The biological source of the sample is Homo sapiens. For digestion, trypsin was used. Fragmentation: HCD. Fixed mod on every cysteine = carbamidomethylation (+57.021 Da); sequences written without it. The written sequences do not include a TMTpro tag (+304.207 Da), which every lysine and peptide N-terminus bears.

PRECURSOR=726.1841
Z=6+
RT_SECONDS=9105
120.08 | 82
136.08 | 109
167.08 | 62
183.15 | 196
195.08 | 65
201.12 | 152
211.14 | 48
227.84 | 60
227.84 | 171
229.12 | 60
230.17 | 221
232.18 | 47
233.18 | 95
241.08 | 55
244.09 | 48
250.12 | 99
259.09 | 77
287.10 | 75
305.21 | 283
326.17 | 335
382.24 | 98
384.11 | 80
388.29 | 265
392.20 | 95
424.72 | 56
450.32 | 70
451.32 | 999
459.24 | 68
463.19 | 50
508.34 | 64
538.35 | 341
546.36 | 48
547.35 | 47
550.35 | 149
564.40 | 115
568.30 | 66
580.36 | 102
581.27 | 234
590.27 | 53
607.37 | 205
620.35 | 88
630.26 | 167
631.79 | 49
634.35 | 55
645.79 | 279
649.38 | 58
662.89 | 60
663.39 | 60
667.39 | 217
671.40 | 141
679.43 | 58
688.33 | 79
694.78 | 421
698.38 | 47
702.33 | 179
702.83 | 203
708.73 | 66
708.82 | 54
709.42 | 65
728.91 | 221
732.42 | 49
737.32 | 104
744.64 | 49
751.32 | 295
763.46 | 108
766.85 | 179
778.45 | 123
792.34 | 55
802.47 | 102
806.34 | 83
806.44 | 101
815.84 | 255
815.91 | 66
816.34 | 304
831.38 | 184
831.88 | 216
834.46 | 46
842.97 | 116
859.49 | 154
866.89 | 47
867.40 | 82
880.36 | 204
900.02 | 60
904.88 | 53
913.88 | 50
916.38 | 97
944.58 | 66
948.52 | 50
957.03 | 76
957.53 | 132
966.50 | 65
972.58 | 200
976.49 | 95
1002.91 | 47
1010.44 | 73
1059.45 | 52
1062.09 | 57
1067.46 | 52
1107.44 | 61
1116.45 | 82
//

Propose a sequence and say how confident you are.
  EREES(+79.97)EDELEEANGNNPIDIEVDQNKESK: 0.99

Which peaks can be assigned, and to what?
183.15 [PI-28 internal]; 201.12 [ID-28 internal]; 211.14 [PI internal]; 229.12 [ID internal]; 241.08 [EE-18 internal]; 244.09 [DQ internal]; 259.09 [EE internal]; 305.21 [cleaved tag]; 326.17 [PID internal]; 424.72 [b4^2+]; 451.32 [y1]; 459.24 [b5-98^2+]; 538.35 [y2]; 547.35 [NK internal]; 550.35 [y4^2+]; 568.30 [PIDIE internal]; 581.27 [b7-98^2+]; 607.37 [y5^2+]; 630.26 [b7^2+]; 645.79 [b8-98^2+]; 649.38 [y3-18]; 662.89 [y6-17^2+]; 663.39 [y6-17^2+ isotope]; 667.39 [y3]; 671.40 [y6^2+]; 694.78 [b8^2+]; 702.33 [b9-98^2+]; 702.83 [b9-98^2+ isotope]; 728.91 [y7^2+]; 751.32 [b9^2+]; 766.85 [b10-98^2+]; 778.45 [y8^2+]; 815.84 [b10^2+]; 816.34 [b10^2+ isotope]; 831.38 [b11-98^2+]; 831.88 [b11-98^2+ isotope]; 834.46 [y9-17^2+]; 842.97 [y9^2+]; 866.89 [b12-98^2+]; 867.40 [b12-98^2+ isotope]; 880.36 [b11^2+]; 948.52 [y11-17^2+]; 957.03 [y11^2+]; 957.53 [y11^2+ isotope]; 1062.09 [y13^2+]